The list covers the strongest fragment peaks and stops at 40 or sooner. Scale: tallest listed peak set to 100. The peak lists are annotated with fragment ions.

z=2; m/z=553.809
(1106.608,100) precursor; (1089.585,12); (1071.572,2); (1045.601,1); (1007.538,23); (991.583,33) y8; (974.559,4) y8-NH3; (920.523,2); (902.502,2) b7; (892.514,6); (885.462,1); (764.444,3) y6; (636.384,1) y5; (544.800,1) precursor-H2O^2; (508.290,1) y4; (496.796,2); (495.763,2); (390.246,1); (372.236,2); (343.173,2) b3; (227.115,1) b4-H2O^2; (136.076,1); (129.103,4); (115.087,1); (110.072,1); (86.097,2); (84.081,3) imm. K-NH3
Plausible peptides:
1. DARQKFRSV (high)
Modified residues: none
Theoretical neutral mass: 1105.5992 Da
Intensity explained: 70%
Backbone bonds with an ion: 5 of 8
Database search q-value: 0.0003
Taxon: Homo sapiens
Precursor neutral mass: 1105.603 Da
Order taken from the database: A2-R3, F6-R7, S8-V9

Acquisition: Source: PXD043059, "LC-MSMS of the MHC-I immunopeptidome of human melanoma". Source organism: Homo sapiens. The sample: extract: MHC class I immunoprecipitated peptides. Peptides analyzed as is, no protease digest. Analysis was carried out on orbitrap.